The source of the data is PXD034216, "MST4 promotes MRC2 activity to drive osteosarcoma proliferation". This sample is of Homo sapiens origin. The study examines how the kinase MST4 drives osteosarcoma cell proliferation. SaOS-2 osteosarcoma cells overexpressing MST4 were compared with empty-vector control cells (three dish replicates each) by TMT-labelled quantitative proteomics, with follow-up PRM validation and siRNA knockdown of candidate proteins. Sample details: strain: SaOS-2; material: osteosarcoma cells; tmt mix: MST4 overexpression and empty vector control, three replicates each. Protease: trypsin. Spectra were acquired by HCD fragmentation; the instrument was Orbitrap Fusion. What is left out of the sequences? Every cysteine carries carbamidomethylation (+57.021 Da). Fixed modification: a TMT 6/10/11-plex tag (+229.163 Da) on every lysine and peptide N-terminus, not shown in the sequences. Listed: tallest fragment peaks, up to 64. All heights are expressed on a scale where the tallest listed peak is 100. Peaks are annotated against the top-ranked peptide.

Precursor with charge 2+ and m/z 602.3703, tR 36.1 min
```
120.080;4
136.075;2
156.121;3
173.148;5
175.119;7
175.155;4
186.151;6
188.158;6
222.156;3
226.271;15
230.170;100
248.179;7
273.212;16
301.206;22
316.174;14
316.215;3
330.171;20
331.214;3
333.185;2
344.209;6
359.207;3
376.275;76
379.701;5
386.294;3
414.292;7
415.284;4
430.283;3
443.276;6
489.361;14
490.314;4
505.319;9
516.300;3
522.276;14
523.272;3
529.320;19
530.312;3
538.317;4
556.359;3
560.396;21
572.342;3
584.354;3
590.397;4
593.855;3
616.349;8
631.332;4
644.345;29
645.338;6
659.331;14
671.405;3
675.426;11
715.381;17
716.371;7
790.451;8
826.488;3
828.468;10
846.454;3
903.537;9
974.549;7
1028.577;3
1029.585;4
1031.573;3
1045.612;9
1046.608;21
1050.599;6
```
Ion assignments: {"376.275": "y1", "489.361": "y2", "560.396": "y3", "675.426": "y4", "790.451": "y5", "903.537": "y6", "301.206": "b1", "414.292": "b2", "529.320": "b3", "644.345": "b4", "715.381": "b5", "828.468": "b6", "273.212": "a1", "386.294": "a2", "616.349": "a4", "593.855": "precursor-17(2+)", "230.170": "whole tag"}
Possible peptides:
1) ALDDAIK [99%]
Elemental formula: C48[13C]8H96N10[15N]2O16
Monoisotopic mass: 1202.7276 Da
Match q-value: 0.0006
Taxon: Homo sapiens
Neutral mass: 1202.726 Da
Residues the ladder does not order: none